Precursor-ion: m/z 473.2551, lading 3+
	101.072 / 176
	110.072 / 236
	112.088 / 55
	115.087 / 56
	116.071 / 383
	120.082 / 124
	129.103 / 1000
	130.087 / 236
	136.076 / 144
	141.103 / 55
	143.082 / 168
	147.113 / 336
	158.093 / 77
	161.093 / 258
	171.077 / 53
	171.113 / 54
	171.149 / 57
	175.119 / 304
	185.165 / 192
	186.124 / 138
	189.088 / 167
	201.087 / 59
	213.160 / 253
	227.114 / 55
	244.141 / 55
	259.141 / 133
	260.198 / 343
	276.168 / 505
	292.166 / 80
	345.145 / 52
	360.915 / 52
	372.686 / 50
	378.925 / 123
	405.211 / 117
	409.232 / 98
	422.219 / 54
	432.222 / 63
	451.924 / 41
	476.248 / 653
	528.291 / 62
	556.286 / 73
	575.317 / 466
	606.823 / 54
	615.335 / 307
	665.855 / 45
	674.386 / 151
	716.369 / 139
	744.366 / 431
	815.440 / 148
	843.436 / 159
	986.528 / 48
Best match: STSRPSQVVAETR
Probability: 99%
Modified residues: none
Elemental formula: C57H100N20O22
Intensity explained: 52%
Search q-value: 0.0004
Precursor neutral mass: 1416.743 Da
Peak identities:
- 476.248: y4
- 276.168: y2
- 575.317: y5
- 744.366: b7
- 615.335: y11²⁺
- 175.119: y1
- 161.093: a2
- 101.072: imm Q
- 189.088: b2
- 843.436: b8
- 674.386: y6
- 815.440: a8
- 716.369: a7
- 259.141: y2-NH3
- 405.211: y3
- 158.093: y1-NH3
- 432.222: b4
- 201.087: int. AE
- 112.088: imm R-NH3
- 244.141: int. SR
- 171.113: int. VA
- 606.823: y11-NH3²⁺
- 422.219: b8²⁺
- 171.077: b2-H2O
- 372.686: b7²⁺
- 986.528: y9
- 665.855: y12²⁺

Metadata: Sample from Equus caballus. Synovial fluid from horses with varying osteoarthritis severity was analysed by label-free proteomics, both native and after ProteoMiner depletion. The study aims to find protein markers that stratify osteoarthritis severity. Conditions of this sample: material: synovial fluid; extract: ProteoMiner depleted. Proteins were proteolysed with trypsin. For these measurements the instrument was Q Exactive.